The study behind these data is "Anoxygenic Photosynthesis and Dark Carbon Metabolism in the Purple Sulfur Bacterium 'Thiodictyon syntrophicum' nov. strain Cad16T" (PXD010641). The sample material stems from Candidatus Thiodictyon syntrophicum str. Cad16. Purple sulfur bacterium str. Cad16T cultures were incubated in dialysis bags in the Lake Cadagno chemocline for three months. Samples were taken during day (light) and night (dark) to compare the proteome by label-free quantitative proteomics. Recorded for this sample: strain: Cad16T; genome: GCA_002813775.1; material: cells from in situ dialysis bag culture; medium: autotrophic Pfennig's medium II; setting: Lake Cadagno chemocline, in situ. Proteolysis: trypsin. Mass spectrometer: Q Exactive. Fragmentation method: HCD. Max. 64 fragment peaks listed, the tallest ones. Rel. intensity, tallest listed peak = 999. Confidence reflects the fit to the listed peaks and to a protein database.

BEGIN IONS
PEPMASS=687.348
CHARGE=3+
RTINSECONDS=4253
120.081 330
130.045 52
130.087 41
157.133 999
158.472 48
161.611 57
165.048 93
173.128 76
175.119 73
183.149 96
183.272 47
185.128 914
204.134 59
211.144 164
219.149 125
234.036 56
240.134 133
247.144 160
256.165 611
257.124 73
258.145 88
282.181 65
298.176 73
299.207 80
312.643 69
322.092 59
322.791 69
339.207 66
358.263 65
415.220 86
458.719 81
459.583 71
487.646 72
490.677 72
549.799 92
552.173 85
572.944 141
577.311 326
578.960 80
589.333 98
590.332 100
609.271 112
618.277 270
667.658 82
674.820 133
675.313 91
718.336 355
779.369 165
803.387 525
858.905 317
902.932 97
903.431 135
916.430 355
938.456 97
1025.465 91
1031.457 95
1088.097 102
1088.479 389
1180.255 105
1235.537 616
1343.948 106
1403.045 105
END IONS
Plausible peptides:
1. ALAAQGLSIFGDHSDVMATR: very strong
Molecular formula: C88H142N26O29S
Explained intensity: 70%
Backbone bonds with an ion: 12 of 19
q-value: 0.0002
Protein match: Pyruvate-flavodoxin oxidoreductase (THSYN_04340, A0A2K8U3Z8)
Residues: 117-136
Precursor neutral mass: 2059.022 Da
Order taken from the database: A1-L2, A4-Q5, G6-L7, S14-D15, V16-T19
Peak labels:
120.081  imm(F)
157.133  a2
175.119  y1
185.128  b2
240.134  int(GLS-H2O)
256.165  b3
257.124  int(AQG)
258.145  int(GLS)
458.719  y8++
577.311  y5
609.271  y11-H2O++
618.277  y11++
674.820  y12++
675.313  y6-NH3
718.336  y13++
779.369  y7
803.387  y15++
858.905  y16-NH3++
902.932  y17++
903.431  y17++ isotope
916.430  y8
938.456  y18++
1031.457  y9
1088.479  y10
1235.537  y11